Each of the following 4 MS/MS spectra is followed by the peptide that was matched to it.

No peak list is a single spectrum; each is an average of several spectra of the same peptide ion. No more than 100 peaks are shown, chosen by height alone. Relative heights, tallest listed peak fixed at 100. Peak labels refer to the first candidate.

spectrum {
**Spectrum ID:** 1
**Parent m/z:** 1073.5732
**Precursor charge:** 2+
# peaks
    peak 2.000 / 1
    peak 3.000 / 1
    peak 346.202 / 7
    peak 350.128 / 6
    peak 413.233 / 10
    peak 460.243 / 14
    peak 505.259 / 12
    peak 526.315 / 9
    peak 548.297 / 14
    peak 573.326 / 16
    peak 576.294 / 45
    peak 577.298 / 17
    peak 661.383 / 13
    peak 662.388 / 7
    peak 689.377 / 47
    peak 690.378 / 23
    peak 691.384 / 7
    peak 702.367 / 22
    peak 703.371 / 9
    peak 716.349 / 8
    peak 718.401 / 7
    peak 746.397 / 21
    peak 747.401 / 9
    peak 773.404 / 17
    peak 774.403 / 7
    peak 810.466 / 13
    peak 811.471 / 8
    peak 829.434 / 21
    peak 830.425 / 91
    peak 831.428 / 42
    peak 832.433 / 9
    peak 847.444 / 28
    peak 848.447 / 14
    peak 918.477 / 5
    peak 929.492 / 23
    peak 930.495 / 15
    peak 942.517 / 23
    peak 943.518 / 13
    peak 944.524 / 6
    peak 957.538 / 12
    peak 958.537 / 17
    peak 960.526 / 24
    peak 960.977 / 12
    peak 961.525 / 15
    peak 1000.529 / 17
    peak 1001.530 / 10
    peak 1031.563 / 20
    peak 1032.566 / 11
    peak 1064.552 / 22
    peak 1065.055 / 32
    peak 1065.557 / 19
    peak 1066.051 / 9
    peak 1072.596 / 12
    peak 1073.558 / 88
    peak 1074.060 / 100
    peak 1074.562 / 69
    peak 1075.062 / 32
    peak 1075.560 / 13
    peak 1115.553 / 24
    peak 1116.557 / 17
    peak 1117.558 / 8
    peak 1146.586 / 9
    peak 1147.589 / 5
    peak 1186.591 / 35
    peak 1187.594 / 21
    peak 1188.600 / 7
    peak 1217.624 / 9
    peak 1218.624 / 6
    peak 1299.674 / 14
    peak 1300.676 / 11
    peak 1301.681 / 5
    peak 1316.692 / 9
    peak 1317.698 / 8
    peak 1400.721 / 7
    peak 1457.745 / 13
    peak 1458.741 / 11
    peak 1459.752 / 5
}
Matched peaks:
ion	m/z
y3 +QAK	346.202
y4 +N	460.243
y5 +L	573.326
y6 +E	702.367
y7 +A	773.404
y8 +G	830.425
y9 +V	929.492
y10 +A	1000.529
y11 +D	1115.553
y12 +A	1186.591
y13 +L	1299.674
y14 +T	1400.721
y15 +G	1457.745
b4	505.259
b5 +A	576.294
b6 +L	689.377
b7 +G	746.397
b8 +T	847.444
b9 +L	960.526
b10 +A	1031.563
b11 +D	1146.586
b12 +A	1217.624
b13 +V	1316.692
b8-18	829.434
b9-18	942.517
a5	548.297
a6	661.383
a7	718.401
prec-18^2+	1064.552
prec^2+	1073.558
int. YDA	350.128
b5 isotope	577.298
a6 isotope	662.388
b6 isotope	690.378
b6 2nd isotope	691.384
y6 isotope	703.371
b7 isotope	747.401
y7 isotope	774.403
y8 isotope	831.428
y8 2nd isotope	832.433
b8 isotope	848.447
y9 isotope	930.495
b9-18 isotope	943.518
b9-18 2nd isotope	944.524
b9 isotope	961.525
y10 isotope	1001.530
b10 isotope	1032.566
prec-18^2+ isotope	1065.055
prec-18^2+ 2nd isotope	1065.557
prec-18^2+ 3rd isotope	1066.051
prec^2+ isotope	1074.060
prec^2+ 2nd isotope	1074.562
prec^2+ 3rd isotope	1075.062
y11 isotope	1116.557
y11 2nd isotope	1117.558
b11 isotope	1147.589
y12 isotope	1187.594
y12 2nd isotope	1188.600
b12 isotope	1218.624
y13 isotope	1300.676
y13 2nd isotope	1301.681
b13 isotope	1317.698
y15 isotope	1458.741
y15 2nd isotope	1459.752
Sequences that fit:
#1 ILYDALGTLADAVGAELNQAK (secure)

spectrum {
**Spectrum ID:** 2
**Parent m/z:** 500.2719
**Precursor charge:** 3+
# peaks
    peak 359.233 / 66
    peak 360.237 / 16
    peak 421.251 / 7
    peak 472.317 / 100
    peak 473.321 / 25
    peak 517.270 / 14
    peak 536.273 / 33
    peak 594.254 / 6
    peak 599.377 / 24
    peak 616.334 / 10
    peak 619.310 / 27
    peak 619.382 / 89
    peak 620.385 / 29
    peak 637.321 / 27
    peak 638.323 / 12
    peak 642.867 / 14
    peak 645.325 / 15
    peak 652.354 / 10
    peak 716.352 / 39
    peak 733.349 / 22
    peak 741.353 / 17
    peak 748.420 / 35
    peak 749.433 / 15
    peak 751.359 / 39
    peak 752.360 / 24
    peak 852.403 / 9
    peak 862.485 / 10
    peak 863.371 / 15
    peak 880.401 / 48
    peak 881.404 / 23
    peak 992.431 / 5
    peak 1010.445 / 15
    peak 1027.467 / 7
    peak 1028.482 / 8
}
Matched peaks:
ion	m/z
y3 +LAR	359.233
y4 +L	472.317
y5 +F	619.382
y6 +E	748.420
b4	421.251
b5 +D	536.273
b6 +T	637.321
b7 +N	751.359
b8 +E	880.401
b9 +F	1027.467
b6-18	619.310
b7-18	733.349
b8-17	863.371
b9-17	1010.445
a8	852.403
y3 isotope	360.237
y4 isotope	473.321
y5 isotope	620.385
b6 isotope	638.323
y6 isotope	749.433
b7 isotope	752.360
b8 isotope	881.404
b9 isotope	1028.482
Sequences that fit:
#1 IHGLDTNEFLLAR (secure)

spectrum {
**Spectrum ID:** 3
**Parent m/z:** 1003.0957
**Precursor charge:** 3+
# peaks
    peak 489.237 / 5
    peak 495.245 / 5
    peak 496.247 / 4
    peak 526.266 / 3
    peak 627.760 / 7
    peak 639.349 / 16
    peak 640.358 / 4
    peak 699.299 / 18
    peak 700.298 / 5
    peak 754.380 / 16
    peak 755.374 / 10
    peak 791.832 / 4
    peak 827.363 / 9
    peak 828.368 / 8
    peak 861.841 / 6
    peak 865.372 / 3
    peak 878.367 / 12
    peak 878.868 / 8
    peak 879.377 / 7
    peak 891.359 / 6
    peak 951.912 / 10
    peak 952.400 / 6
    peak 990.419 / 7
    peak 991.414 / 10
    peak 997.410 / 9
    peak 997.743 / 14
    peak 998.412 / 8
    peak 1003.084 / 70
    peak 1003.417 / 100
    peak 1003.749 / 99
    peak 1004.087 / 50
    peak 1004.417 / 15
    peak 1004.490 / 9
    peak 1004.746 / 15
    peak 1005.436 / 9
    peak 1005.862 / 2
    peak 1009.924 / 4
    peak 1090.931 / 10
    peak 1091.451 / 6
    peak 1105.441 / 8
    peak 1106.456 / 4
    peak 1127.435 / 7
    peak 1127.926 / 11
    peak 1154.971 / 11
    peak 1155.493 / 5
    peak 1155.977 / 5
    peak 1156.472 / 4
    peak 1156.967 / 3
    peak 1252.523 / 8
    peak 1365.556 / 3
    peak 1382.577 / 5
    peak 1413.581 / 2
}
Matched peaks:
ion	m/z
y5	495.245
y7 +GM(+15.99)	699.299
y8 +Q	827.363
y9 +Y	990.419
y10 +D	1105.441
y11 +F	1252.523
y15^2+	861.841
y20^2+	1127.435
b4	526.266
b5 +L	639.349
b6 +D	754.380
b12	1382.577
b15^2+ +DEE	878.367
b16^2+ +F	951.912
b18^2+ +DY	1090.931
b19^2+ +Q	1154.971
b23-17^2+	1365.556
prec-17^3+	997.410
prec^3+	1003.084
b5 isotope	640.358
y7 isotope	700.298
b6 isotope	755.374
y8 isotope	828.368
b15^2+ isotope	878.868
b15^2+ 2nd isotope	879.377
b16^2+ isotope	952.400
prec-17^3+ isotope	997.743
prec^3+ isotope	1003.417
prec^3+ 2nd isotope	1003.749
prec^3+ 3rd isotope	1004.087
y10 isotope	1106.456
y20^2+ isotope	1127.926
Sequences that fit:
#1 KNPWLDPFDDGPDEEFDYQGM(+15.99)FSGGK (probable)

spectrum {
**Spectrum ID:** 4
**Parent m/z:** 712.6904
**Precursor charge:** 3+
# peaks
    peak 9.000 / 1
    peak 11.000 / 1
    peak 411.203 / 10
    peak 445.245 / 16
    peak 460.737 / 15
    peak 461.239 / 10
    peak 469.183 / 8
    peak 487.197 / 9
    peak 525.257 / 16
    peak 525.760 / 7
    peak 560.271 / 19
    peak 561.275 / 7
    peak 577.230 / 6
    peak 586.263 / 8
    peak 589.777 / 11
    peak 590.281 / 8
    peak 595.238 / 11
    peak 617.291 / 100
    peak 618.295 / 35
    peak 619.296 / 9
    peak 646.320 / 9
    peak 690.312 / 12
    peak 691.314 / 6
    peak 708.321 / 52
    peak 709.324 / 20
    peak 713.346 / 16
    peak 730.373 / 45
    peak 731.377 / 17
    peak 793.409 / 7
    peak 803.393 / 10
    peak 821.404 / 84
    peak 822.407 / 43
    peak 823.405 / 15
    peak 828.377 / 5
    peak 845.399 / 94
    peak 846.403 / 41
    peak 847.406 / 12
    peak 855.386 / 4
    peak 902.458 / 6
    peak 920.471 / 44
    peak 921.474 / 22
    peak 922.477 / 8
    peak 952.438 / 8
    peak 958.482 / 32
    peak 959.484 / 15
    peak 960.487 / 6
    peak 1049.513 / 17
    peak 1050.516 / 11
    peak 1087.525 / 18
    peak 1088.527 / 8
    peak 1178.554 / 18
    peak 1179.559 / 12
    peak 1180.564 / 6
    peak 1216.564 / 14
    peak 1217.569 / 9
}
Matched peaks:
ion	m/z
y4	445.245
y5 +D	560.271
y6 +G	617.291
y7 +L	730.373
y8 +D	845.399
y9 +I	958.482
y10 +E	1087.525
y11 +E	1216.564
b6	595.238
b7 +L	708.321
b8 +L	821.404
b8^2+	411.203
b9 +V	920.471
b9^2+	460.737
b10 +E	1049.513
b10^2+	525.257
b11 +E	1178.554
b11^2+	589.777
b12^2+ +I	646.320
y8-17	828.377
b6-18	577.230
b7-18	690.312
b8-18	803.393
b9-18	902.458
a8	793.409
int. EEID	487.197
b9^2+ isotope	461.239
b10^2+ isotope	525.760
y5 isotope	561.275
b11^2+ isotope	590.281
y6 isotope	618.295
y6 2nd isotope	619.296
b7-18 isotope	691.314
b7 isotope	709.324
y7 isotope	731.377
b8 isotope	822.407
b8 2nd isotope	823.405
y8 isotope	846.403
y8 2nd isotope	847.406
b9 isotope	921.474
b9 2nd isotope	922.477
y9 isotope	959.484
y9 2nd isotope	960.487
b10 isotope	1050.516
y10 isotope	1088.527
b11 isotope	1179.559
b11 2nd isotope	1180.564
y11 isotope	1217.569
Sequences that fit:
#1 HPSADSLLVEEIDLGDGNVR (secure)

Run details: This one is from Zea mays. The method of fragmentation was CID.